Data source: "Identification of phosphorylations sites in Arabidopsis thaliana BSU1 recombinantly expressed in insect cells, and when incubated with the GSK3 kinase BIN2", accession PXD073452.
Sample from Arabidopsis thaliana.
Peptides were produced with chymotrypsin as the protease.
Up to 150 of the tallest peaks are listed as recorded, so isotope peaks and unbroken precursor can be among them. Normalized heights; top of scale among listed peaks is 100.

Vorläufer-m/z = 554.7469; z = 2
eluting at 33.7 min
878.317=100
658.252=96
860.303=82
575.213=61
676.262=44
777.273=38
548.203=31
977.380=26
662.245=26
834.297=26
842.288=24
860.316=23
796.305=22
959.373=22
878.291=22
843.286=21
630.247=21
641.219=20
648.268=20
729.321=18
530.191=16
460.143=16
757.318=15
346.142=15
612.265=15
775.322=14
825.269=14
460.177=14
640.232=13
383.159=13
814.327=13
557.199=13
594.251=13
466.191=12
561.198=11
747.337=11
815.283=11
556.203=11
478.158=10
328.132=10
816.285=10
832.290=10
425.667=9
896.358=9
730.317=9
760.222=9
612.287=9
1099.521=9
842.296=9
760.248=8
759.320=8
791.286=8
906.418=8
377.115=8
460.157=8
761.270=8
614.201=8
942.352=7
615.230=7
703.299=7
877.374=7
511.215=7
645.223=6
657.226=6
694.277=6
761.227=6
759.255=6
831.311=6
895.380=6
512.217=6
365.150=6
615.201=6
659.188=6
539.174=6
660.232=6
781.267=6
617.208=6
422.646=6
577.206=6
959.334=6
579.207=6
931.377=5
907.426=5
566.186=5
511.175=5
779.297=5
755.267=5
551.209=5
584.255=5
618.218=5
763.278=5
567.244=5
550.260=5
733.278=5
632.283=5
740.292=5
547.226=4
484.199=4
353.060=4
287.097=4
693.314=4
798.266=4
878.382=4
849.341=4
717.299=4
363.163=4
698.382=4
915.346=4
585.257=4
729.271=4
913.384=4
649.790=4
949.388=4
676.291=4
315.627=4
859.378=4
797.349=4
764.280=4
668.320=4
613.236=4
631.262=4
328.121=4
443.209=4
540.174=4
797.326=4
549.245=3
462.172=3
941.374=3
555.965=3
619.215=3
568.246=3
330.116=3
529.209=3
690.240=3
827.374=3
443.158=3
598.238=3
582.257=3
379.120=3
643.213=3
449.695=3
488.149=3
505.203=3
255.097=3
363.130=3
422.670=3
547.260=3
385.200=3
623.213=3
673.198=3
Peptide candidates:
#1 SDPTM(+15.99)NDTVL	99%
Modifications: oxidation on M5
Mass error: +3.5 ppm
Share of listed intensity explained: 35%
Bonds covered: 6 of 9
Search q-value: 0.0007
Order taken from the database: S1-D2, P3-M5
Fragment assignments:
328.132 → int PTM(+15.99)-18
346.142 → int PTM(+15.99)
377.115 → int M(+15.99)ND
383.159 → b4-18
478.158 → int TM(+15.99)ND
530.191 → b5-18
548.203 → b5
575.213 → int PTM(+15.99)ND
645.223 → b6-17
662.245 → b6
676.262 → int PTM(+15.99)NDT
759.255 → b7-18
760.248 → b7-17
777.273 → b7
860.303 → b8-18
878.317 → b8
906.418 → y8
907.426 → y8 isotope
913.384 → b9-64
949.388 → a9
959.373 → b9-18
977.380 → b9